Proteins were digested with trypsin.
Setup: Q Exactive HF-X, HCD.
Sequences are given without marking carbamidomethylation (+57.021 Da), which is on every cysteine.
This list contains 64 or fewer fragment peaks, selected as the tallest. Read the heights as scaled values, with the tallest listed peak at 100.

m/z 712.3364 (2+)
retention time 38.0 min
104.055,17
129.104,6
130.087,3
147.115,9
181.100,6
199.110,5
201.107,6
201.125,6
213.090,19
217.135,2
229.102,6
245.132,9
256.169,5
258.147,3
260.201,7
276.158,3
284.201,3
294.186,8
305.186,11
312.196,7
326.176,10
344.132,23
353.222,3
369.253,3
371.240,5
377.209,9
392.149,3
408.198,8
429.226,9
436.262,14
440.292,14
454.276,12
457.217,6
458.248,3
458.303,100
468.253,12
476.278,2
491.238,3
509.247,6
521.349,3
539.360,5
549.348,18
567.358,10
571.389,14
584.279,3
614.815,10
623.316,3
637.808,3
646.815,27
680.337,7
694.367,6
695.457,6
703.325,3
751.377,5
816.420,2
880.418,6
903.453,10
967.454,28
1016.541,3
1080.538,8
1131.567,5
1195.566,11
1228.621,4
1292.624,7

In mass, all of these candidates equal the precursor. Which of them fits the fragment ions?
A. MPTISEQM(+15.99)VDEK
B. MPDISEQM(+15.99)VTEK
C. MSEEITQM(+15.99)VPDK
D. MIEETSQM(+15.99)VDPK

Answer: B
Matched b and y fragment ions: 6 for A, 15 for B, 3 for C and 4 for D.

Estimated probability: 0.99
Matched peaks: 104.055: immonium M; 129.104: y_1-H2O; 130.087: y_1-NH3; 147.115: y_1; 201.107: a_2; 229.102: b_2; 258.147: y_2-H2O; 276.158: y_2; 326.176: int PDI; 344.132: b_3; 377.209: y_3; 429.226: a_4; 457.217: b_4; 476.278: y_4; 614.815: y_11-CH4SO^2; 623.316: y_5; 637.808: y_11-H2O^2; 646.815: y_11^2; 680.337: prec-CH4SO^2; 703.325: prec-H2O^2; 751.377: y_6; 816.420: y_7-CH4SO; 880.418: y_7; 903.453: y_8-CH4SO; 967.454: y_8; 1016.541: y_9-CH4SO; 1080.538: y_9; 1131.567: y_10-CH4SO; 1195.566: y_10; 1228.621: y_11-CH4SO; 1292.624: y_11